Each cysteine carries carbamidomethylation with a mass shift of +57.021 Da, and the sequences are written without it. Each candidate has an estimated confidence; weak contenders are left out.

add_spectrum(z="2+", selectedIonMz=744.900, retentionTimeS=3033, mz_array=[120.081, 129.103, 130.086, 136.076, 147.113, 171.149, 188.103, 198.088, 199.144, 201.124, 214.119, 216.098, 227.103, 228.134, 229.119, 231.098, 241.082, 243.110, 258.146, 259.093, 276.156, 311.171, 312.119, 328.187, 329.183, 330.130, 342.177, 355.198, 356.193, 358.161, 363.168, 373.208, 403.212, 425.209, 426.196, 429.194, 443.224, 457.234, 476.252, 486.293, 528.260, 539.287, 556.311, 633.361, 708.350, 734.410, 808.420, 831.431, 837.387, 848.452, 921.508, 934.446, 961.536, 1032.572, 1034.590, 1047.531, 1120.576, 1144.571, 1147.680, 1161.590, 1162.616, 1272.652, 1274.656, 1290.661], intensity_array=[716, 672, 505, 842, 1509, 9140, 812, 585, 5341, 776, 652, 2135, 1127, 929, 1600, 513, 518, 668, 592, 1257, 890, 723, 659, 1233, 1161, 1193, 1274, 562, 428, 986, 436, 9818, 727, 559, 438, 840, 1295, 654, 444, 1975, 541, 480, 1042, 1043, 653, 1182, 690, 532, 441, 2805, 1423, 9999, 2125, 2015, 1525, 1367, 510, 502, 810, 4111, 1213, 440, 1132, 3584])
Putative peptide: VVEEALNTFLPEK
ID confidence: confident, 99%
Modifications: none
Elemental formula: C68H109N15O22
Calculated mass: 1487.7872 Da
Species: Photorhabdus laumondii
Precursor neutral mass: 1487.785 Da
Order not fixed by the main ion series: none
Annotated peaks:
* 373.208 = y3
* 171.149 = a2
* 199.144 = b2
* 1290.661 = y11
* 848.452 = y7
* 961.536 = y8
* 1032.572 = y9
* 486.293 = y4
* 229.119 = int. VE
* 147.113 = y1
* 259.093 = int. EE
* 328.187 = b3
* 330.130 = int. EEA
* 734.410 = y6
* 227.103 = int. PE
* 633.361 = y5
* 358.161 = int. VEE
* 228.134 = int. LN
* 276.156 = y2
* 429.194 = int. VEEA
* 201.124 = int. VE-CO
* 120.081 = immonium F
* 129.103 = y1-H2O
* 312.119 = int. EEA-H2O
* 457.234 = b4
* 258.146 = y2-H2O
* 355.198 = y3-H2O
* 831.431 = y7-NH3
* 241.082 = int. EE-H2O
* 231.098 = int. EE-CO
* 130.086 = y1-NH3
* 476.252 = int. LNTF
* 1272.652 = y11-H2O
* 363.168 = int. NTF
Probable co-eluting peptide: NTLNLPETGFPMR/2 at m/z 745.38, with b2 216.098, b3 329.183, y3 403.212, b4 443.224, b5 556.311, y6 708.350, y7 837.387, y8 934.446, y9 1047.531, y11 1274.656

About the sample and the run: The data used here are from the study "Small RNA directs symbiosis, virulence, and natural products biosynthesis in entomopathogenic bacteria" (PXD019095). Source species: Photorhabdus laumondii. Cleaved with trypsin. MS used: Q Exactive.